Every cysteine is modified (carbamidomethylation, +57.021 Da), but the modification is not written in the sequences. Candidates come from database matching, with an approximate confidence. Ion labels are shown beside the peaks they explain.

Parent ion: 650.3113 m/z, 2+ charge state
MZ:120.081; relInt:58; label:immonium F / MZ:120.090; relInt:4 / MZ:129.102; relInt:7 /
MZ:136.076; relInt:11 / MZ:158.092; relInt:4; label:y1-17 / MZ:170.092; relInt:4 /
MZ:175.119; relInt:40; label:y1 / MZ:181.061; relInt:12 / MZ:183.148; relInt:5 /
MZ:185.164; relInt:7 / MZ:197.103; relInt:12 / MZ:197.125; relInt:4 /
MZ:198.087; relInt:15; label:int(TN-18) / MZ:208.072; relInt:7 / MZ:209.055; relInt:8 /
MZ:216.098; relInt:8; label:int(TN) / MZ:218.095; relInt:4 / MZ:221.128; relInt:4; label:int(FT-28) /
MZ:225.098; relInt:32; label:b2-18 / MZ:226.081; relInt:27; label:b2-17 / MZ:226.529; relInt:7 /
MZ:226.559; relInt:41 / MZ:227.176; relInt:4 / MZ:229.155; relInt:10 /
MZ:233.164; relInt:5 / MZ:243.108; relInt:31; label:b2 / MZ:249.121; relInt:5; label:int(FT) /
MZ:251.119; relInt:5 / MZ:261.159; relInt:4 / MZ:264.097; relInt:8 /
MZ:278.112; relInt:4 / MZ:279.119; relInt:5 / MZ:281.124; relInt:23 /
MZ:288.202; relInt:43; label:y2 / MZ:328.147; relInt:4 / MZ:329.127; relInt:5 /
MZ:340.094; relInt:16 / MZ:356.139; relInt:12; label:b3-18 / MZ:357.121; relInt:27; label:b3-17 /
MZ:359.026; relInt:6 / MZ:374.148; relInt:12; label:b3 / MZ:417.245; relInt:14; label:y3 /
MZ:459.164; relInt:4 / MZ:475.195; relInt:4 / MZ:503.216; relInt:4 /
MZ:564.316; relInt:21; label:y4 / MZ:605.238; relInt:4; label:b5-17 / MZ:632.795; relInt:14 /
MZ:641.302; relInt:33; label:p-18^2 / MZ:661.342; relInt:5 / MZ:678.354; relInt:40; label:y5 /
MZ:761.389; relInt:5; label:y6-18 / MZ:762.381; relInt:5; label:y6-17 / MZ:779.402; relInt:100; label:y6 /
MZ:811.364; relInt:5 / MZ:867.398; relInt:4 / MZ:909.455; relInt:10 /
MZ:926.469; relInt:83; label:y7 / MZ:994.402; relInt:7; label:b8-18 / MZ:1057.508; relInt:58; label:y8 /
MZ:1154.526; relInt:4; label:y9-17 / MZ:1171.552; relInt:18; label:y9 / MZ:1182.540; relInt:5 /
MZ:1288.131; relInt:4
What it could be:
  QNMFTNFEIR (99%)
Theoretical neutral mass: 1298.6078 Da
Precursor mass error: +0.2 ppm
Explained intensity: 71%
Bonds covered: 9 of 9
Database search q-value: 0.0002
Taxon: Fervidobacterium changbaicum
Precursor neutral mass: 1298.608 Da
Order not shown by the fragments: none

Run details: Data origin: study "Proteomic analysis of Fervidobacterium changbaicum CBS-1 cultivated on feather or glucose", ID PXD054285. Sample from Fervidobacterium changbaicum. Protease used: trypsin. Recorded on Orbitrap Exploris 480.